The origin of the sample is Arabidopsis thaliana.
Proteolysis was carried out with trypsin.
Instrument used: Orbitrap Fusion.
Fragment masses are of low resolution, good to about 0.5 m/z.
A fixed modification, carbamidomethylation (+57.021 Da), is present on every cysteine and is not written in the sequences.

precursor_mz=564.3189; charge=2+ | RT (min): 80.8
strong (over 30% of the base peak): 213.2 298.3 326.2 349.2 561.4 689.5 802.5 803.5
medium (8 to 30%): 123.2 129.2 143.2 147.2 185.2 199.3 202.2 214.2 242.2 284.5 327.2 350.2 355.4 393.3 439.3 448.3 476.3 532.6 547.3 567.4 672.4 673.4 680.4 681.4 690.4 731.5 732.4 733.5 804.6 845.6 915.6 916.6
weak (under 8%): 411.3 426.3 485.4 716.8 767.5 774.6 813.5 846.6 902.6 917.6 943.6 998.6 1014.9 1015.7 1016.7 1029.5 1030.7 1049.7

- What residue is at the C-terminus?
  That is lysine (K).

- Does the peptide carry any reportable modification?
  No reportable modification.

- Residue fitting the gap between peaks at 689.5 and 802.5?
  The gap equals 113.0 and corresponds to leucine or isoleucine (L/I), which has a residue mass of 113.1.

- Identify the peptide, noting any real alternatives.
  DPLLIEDGKK (95%)

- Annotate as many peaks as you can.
  y1-H2O (129.2), y1 (147.2), a2 (185.2), b2 (213.2), a3 (298.3), b3 (326.2), a4 (411.3), b4 (439.3), y6-NH3 (672.4), y6-NH3 M+1 (673.4), y6 (689.5), y6 M+1 (690.4), y7 (802.5), y7 M+1 (803.5), y8 (915.6)

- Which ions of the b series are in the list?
  b2, b3 and b4.

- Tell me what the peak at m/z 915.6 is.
  m/z 915.6 is identified as y8, representing the last 8 residues (LLIEDGKK), charge 1+.

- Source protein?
  (thale cress) hypothetical protein (AN1_LOCUS7278, A0A654F247), residues 84 to 93.

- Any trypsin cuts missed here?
  1, C-terminal to K9.